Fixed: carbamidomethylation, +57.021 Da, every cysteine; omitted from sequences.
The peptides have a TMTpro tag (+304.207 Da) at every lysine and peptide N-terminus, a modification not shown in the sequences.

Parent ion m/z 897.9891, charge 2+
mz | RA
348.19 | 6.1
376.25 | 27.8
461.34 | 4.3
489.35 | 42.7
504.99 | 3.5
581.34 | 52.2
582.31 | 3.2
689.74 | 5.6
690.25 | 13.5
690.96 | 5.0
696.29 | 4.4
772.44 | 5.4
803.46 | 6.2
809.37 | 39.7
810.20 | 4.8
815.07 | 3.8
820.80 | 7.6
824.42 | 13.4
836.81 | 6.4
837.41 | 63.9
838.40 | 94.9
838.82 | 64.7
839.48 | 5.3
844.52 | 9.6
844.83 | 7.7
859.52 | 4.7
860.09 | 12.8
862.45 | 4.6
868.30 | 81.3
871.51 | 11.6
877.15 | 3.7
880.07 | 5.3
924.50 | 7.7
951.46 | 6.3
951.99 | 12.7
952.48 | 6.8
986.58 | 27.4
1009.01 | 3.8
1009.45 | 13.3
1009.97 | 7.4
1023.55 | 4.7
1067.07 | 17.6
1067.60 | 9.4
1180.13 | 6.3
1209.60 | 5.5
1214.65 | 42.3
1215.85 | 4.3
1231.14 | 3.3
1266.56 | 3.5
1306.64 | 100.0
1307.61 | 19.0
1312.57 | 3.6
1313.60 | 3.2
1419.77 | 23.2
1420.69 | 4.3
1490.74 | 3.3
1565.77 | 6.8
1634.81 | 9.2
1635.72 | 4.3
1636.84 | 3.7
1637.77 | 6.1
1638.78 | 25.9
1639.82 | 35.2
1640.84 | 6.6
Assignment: ALPWVDLDSGVYR
Reliability: 0.99
Mods: only the fixed ones
Molecular formula: C77[13C]7H128N18[15N]2O23
Calculated monoisotopic mass: 1793.9637 Da
Intensity explained: 41%
Cleavages seen: 8 of 12
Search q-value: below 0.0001
Explained peaks:
348.19 → a1
376.25 → b1
461.34 → a2
489.35 → b2
581.34 → y5
582.31 → y5 M+1
696.29 → y6
772.44 → b4
809.37 → y7
810.20 → y7 M+1
871.51 → b5
924.50 → y8
986.58 → b6
1023.55 → y9
1209.60 → y10
1214.65 → b8
1306.64 → y11
1307.61 → y11 M+1
1419.77 → y12
1420.69 → y12 M+1

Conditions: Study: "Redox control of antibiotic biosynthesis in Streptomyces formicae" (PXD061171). The sample originates from Streptomyces formicae. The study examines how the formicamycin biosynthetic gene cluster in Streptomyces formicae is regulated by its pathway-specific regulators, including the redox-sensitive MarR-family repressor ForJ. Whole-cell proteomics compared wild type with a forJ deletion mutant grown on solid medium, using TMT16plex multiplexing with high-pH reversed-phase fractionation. Conditions of this sample: material: whole-cell biomass; medium: SFM agar; time: 5 days growth. The proteins were cleaved with trypsin. These are CID spectra acquired on Orbitrap Eclipse. Fragments were measured at unit resolution, so match them within 0.5 m/z.